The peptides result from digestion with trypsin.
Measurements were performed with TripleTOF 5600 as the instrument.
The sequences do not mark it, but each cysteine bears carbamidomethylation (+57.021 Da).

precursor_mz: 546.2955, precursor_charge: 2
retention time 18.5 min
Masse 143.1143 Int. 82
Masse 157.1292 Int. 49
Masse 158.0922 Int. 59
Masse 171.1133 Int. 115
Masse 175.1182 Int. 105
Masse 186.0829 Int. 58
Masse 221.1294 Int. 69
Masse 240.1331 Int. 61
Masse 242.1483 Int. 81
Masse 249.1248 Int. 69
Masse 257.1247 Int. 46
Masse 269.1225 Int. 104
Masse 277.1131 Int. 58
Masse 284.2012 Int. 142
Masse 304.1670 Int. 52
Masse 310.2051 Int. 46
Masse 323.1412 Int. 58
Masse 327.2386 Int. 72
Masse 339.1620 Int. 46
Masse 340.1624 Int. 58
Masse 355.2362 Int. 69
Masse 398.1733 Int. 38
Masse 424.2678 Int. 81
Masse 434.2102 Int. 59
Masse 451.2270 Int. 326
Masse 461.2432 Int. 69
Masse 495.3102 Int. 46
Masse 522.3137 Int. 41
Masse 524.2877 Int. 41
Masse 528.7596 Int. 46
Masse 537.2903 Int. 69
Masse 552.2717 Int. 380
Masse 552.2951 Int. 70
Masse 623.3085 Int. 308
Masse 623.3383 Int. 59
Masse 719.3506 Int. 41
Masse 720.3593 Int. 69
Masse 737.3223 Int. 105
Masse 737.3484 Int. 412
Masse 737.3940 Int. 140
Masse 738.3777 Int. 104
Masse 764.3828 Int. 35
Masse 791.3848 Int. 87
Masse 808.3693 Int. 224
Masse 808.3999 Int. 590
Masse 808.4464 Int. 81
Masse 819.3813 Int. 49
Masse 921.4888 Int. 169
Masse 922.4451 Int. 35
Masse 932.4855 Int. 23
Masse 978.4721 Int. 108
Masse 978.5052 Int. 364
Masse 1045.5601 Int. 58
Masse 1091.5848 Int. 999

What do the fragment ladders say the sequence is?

A neutral mass of 1090.576 Da follows from the precursor at m/z 546.2955 with charge 2+.

The y-ion series, read from the C-terminus, with a start of 19.018 (water plus a proton):
y1 175.1182: +156.1004 = R
y2 304.1670: +129.0488 = E
y3 451.2270: +147.0600 = F
y4 552.2717: +101.0447 = T
y5 623.3085: +71.0368 = A
y6 737.3484: +114.0399 = N
y7 808.3999: +71.0515 = A
y8 921.4888: +113.0889 = L/I
y9 978.5052: +57.0164 = G
Beyond the last y ion, up to the whole peptide (MH+): 113.08 = L/I

b series (read from the N-terminus; start 1.007, a proton):
b2 171.1133: +170.1060 = maybe A + V, or G + L/I; order not shown
b3 284.2012: +113.0879 = L/I
b4 355.2362: +71.0350 = A

We match the spectrum to LGLANATFER, calculated mass 1090.577 Da. Note that the steps do not separate L from I.

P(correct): 0.99
Labelled peaks: {"y1": 175.12, "y2": 304.17, "y3": 451.23, "y4": 552.27, "y5": 623.31, "y6": 737.35, "y7": 808.40, "y8": 921.49, "y8++": 461.24, "y9": 978.51, "b2": 171.11, "b3": 284.20, "b4": 355.24, "y1-NH3": 158.09, "y3-NH3": 434.21, "y6-H2O": 719.35, "b6-H2O": 522.31, "a4": 327.24, "prec-H2O++": 537.29, "prec": 1091.58, "int(TF-CO)": 221.13, "int(GLA)": 242.15, "int(TF)": 249.12, "int(ANA)": 257.12}